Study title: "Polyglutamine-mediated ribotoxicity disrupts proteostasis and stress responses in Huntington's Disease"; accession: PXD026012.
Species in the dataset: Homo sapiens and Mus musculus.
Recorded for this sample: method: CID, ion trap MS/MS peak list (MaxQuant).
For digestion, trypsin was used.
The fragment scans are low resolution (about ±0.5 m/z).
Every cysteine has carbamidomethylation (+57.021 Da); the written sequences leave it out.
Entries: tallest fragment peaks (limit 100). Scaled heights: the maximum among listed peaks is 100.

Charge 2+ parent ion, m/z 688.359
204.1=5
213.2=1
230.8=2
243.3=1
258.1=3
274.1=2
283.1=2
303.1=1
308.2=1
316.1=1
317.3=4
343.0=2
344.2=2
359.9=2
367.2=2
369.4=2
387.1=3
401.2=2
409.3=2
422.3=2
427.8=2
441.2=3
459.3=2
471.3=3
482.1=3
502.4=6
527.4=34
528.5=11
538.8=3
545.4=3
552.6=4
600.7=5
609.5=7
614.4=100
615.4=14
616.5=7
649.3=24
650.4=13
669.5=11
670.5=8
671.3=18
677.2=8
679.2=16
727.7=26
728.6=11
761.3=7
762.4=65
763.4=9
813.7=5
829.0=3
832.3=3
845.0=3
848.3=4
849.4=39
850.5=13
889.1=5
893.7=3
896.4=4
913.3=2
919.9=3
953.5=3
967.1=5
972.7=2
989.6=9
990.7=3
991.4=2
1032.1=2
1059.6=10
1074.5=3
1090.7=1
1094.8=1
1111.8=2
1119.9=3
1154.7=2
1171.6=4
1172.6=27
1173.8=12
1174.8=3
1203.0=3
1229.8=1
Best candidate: (+43.01)-DVEDFLSPLLGK (fairly confident, 90%)
Mods: carbamylation on the N-terminus
Chemical formula: C62H98N14O21
Calculated mass: 1374.7031 Da
Matched intensity: 72%
Backbone bonds with an ion: 9 of 11
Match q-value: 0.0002
Protein: Large ribosomal subunit protein mL49 (MRPL49, Q13405)
Taxon: Homo sapiens
Fragment ions: 614.4: y_6, 762.4: b_6, 849.4: b_7, 527.4: y_5, 1172.6: b_10, 727.7: y_7, 649.3: b_5, 679.2: precursor-H2O²⁺, 615.4: y_6+i, 850.5: b_7+i, 650.4: b_5+i, 1173.8: b_10+i, 528.5: y_5+i, 728.6: y_7+i, 1059.6: b_9, 763.4: b_6+i, 989.6: y_9, 609.5: y_11²⁺, 502.4: b_4, 204.1: y_2, 317.3: y_3, 387.1: b_3, 990.7: y_9+i, 258.1: b_2, 1154.7: b_10-H2O